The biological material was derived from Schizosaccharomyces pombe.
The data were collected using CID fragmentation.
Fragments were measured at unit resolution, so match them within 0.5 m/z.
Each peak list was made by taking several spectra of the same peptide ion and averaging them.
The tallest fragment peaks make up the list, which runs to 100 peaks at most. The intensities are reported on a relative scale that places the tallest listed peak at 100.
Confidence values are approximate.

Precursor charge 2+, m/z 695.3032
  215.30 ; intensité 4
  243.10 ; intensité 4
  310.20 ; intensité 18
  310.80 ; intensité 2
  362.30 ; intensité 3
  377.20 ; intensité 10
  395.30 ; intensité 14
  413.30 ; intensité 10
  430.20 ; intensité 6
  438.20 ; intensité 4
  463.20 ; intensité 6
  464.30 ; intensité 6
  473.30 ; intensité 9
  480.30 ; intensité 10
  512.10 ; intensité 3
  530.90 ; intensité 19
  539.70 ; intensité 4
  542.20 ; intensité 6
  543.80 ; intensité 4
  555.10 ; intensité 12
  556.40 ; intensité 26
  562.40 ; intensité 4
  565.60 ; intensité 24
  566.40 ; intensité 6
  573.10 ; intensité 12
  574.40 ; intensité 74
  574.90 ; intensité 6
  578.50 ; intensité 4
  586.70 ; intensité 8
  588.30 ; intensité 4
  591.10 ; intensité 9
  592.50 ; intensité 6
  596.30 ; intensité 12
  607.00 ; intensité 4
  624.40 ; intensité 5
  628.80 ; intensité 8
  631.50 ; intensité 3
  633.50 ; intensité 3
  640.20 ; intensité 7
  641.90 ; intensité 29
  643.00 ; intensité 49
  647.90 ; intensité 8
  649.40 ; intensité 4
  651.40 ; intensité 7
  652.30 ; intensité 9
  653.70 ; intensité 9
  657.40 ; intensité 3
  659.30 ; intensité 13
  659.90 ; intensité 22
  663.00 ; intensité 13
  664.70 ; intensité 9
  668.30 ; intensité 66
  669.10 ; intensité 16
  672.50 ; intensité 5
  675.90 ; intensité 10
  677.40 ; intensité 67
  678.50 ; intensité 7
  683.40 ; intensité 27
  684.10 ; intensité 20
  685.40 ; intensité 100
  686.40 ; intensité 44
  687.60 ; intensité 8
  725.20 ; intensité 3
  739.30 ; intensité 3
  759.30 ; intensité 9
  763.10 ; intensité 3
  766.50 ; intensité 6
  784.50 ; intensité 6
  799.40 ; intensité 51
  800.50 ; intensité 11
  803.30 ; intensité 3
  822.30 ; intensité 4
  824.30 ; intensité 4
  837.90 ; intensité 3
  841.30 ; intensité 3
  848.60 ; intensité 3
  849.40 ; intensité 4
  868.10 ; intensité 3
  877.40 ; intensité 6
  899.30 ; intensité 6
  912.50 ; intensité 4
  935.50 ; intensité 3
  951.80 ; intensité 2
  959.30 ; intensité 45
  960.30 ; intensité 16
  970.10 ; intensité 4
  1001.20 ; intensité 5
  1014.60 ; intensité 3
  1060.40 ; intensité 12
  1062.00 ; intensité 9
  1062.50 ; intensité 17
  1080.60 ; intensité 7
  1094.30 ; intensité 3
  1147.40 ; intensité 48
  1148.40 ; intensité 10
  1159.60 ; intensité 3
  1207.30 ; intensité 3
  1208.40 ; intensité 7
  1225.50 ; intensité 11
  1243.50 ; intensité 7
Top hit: EISTC[Carbamidomethyl]NPDYYK (confidence 0.99)
Elemental formula: C60H88N14O22S
Explained intensity: 45%
Cleavages seen: 8 of 10
Species: Schizosaccharomyces pombe
Order taken from the database: E1-I2, Y10-K11
Annotation: b(2) = 243.10, y(2) = 310.20, b(4)-H2O = 413.30, y(3) = 473.30, y(7)^2 = 480.30, y(8)^2 = 530.90, b(5)-H2O = 573.10, y(9)^2 = 574.40, y(4) = 588.30, b(5) = 591.10, y(5)-NH3 = 668.30, y(5) = 685.40, y(6) = 799.40, y(6) iso1 = 800.50, b(8)-H2O = 899.30, y(7) = 959.30, y(7) iso1 = 960.30, y(8) = 1060.40, b(9)-H2O = 1062.50, b(9) = 1080.60, y(9) = 1147.40, y(9) iso1 = 1148.40, b(10)-H2O = 1225.50